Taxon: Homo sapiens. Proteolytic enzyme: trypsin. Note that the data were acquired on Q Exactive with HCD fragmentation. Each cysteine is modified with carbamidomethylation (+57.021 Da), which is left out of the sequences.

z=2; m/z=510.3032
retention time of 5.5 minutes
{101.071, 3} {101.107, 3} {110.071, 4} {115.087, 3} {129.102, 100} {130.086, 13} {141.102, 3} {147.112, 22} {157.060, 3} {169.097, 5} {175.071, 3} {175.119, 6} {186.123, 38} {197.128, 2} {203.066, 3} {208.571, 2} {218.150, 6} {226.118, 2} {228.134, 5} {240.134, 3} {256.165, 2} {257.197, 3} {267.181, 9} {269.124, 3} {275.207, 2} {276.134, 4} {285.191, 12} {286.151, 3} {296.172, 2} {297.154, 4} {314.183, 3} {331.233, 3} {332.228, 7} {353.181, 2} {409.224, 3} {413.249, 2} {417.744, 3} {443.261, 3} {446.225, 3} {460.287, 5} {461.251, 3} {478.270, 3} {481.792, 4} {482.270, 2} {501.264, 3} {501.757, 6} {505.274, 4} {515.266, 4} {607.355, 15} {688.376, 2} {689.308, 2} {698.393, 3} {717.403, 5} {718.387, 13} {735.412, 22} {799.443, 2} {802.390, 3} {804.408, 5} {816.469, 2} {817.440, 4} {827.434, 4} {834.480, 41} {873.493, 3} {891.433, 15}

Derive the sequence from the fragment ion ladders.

For precursor m/z 510.3032 and charge 2+: neutral mass 1018.592 Da.

In the y series, reading runs from the C-terminus and begins at water plus a proton (19.018):
y1 147.112: +128.094 = K
y2 275.207: +128.095 = K
y3 332.228: +57.021 = G
y4 460.287: +128.059 = Q
y5 607.355: +147.068 = F
y6 735.412: +128.057 = Q
y7 834.480: +99.068 = V
Difference between MH+ and the last y ion: 185.12 = a gap, perhaps G + K

b ions, from the N-terminus, starting at a proton (1.007):
b2 186.123: +185.116 = a gap, perhaps G + K
b3 285.191: +99.068 = V
b4 413.249: +128.058 = Q
b6 688.376: +275.127 = a gap, perhaps F + Q, or K + M(+15.99)
b8 873.493: +185.117 = a gap, perhaps G + K
What is left from the last b ion to MH+ less water: 128.10 = K

These singly charged ions give only part of the sequence: [gap 185.116]VQFQGKK.

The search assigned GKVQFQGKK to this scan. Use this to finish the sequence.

GK weighs 185.116, for the gap of 185.116.
The whole peptide comes to 1018.592 Da, against 1018.592 measured.

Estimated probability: 99%
Fragment ions:
101.071 immonium Q
101.107 immonium K
129.102 y1-H2O
130.086 y1-NH3
147.112 y1
169.097 b2-NH3
186.123 b2
228.134 internal VQ
257.197 a3
267.181 b3-H2O
275.207 y2
276.134 internal QF
285.191 b3
314.183 internal QGK
332.228 y3
413.249 b4
417.744 y7 2+
443.261 y4-NH3
460.287 y4
461.251 internal FQGK
481.792 y8 2+
607.355 y5
688.376 b6
718.387 y6-NH3
735.412 y6
834.480 y7
873.493 b8